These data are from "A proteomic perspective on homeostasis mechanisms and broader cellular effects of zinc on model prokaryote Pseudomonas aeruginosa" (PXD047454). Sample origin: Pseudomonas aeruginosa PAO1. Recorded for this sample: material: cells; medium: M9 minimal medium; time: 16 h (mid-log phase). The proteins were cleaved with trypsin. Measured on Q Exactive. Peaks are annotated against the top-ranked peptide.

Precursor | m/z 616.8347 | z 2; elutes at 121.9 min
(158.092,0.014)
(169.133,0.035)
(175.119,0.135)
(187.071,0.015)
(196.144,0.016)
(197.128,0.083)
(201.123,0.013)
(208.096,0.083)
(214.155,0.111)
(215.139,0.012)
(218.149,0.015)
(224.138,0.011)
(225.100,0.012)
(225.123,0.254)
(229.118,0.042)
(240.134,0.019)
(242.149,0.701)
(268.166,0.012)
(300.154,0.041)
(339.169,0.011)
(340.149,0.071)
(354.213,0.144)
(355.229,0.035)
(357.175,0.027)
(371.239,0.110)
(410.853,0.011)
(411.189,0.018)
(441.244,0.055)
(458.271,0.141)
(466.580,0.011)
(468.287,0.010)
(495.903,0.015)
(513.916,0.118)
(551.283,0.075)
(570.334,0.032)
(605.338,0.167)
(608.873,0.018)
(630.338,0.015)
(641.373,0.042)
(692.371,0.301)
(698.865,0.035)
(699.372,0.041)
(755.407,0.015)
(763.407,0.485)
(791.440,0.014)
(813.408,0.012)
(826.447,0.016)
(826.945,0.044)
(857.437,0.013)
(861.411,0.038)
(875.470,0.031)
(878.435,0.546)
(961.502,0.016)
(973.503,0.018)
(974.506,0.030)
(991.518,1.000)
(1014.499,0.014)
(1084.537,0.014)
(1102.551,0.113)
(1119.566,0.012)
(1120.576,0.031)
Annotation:
y1 +R	175.119
y3 +PV	371.239
y4 +S	458.271
y5 +F	605.338
y6 +S	692.371
y7 +A	763.407
y8 +D	878.435
y9 +L	991.518
y10 +Q	1119.566
b2 +LQ	242.149
b3 +L	355.229
y1-17	158.092
y3-17	354.213
y4-17	441.244
y8-17	861.411
y9-18	973.503
y10-17	1102.551
y10-18^2	551.283
b2-18	224.138
b2-17	225.123
a2	214.155
PV-28 internal	169.133
DA internal	187.071
PV internal	197.128
LD-28 internal	201.123
LD internal	229.118
LDA internal	300.154
QLD internal	357.175
Assignment: LQLDASFSPVR
Confidence: 99%
Runners-up: nothing close
Formula: C55H89N15O17; Intensity explained: 85%; Bonds covered: 9 of 10; Source protein: DNA-directed RNA polymerase subunit alpha (rpoA, O52760); Protein's organism: Pseudomonas aeruginosa; Observed mass: 1231.655 Da